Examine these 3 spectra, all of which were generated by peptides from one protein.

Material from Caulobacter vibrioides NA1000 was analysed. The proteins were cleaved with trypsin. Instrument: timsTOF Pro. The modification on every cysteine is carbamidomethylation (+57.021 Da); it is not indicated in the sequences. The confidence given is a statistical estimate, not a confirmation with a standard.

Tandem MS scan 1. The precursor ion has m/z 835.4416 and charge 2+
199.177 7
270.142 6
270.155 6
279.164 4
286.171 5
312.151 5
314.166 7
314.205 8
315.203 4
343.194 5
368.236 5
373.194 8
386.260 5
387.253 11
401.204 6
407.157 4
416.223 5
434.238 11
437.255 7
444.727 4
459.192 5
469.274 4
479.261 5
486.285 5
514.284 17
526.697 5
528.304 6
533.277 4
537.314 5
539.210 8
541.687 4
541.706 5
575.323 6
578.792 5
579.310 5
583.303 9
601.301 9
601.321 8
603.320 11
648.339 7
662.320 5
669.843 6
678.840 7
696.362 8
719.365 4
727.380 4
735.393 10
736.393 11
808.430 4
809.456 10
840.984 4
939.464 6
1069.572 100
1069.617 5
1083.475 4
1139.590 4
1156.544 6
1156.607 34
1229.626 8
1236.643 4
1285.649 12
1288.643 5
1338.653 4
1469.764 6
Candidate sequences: {"SLLAESPYLYVATSR": "99%"}
Peak identities:
314.205	b3
401.204	int LAES
416.223	y4-H2O
434.238	y4
514.284	b5
583.303	b6-H2O
601.321	b6
669.843	y12-H2O²⁺
678.840	y12²⁺
696.362	y6
735.393	y13²⁺
809.456	y7
1069.572	y9
1139.590	y10-NH3
1156.607	y10
1236.643	b11
1285.649	y11
1338.653	y12-H2O
1469.764	y13

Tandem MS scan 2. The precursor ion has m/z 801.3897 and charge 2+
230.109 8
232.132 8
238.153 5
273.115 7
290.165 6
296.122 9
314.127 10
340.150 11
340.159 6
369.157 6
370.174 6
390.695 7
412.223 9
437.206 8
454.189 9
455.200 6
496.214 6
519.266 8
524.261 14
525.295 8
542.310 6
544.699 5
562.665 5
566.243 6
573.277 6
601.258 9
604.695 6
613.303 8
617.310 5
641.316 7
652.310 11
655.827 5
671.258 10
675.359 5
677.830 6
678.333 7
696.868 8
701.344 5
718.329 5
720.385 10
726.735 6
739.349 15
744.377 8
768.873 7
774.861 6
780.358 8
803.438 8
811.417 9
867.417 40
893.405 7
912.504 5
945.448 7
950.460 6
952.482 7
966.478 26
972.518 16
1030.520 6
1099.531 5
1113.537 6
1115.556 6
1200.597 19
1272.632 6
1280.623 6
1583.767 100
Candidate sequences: {"QTTASFVQSGAYWR": "99%"}
Peak identities:
230.109	b2
524.261	y3
652.310	y5
677.830	y12-H2O²⁺
678.333	y12-NH3²⁺
718.329	b7-NH3
739.349	y6
867.417	y7
950.460	b9
966.478	y8
1113.537	y9
1200.597	y10

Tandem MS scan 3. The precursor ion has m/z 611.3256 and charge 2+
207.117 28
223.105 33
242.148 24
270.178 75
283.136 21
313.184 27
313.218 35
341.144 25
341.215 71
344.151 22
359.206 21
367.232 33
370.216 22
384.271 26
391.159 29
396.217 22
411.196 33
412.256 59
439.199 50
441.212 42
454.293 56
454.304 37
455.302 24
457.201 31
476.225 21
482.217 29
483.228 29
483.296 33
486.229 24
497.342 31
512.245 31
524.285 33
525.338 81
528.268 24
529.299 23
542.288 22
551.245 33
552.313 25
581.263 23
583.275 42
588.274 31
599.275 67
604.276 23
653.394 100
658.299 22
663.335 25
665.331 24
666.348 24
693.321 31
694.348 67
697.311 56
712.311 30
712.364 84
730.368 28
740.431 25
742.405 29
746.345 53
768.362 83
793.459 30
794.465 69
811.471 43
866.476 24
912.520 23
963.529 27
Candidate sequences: {"GLVIAAGASATSFG": "99%"}
Peak identities:
223.105	y2
270.178	b3
313.184	int IAAG
454.304	b5
482.217	y5
497.342	a6
525.338	b6
551.245	y6-H2O
653.394	b8
697.311	y8
740.431	b9
768.362	y9
793.459	b10-H2O
811.471	b10
912.520	b11

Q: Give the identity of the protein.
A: Autotransporter protein (CCNA_00290, A0A0H3C5K7).

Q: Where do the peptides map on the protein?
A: GLVIAAGASATSFG (434-447), SLLAESPYLYVATSR (694-708), QTTASFVQSGAYWR (868-881).

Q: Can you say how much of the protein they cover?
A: Coverage 4% (43/1085 residues).